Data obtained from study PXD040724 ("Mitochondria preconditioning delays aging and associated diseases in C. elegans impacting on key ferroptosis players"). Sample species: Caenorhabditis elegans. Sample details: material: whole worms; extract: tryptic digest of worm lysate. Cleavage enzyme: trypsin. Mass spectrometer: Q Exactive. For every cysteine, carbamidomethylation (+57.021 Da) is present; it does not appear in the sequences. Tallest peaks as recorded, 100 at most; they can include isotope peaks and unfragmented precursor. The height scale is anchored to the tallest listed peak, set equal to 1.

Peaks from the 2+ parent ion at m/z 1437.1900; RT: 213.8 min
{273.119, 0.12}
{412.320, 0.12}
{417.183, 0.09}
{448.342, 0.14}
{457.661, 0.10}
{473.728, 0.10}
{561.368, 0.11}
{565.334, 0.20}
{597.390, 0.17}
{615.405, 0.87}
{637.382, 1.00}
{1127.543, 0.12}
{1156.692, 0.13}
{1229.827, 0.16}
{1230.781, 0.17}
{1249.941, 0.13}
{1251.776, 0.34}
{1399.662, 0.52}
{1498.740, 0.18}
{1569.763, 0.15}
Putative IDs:
1. NSALETFANNLEAVCIETMEAGFLTK | 60%
Neutral mass: 2872.365 Da
Assigned peaks:
b_3+	273.119
y_5+	565.334
y_12+	1399.662
y_13+	1498.740
y_14+	1569.763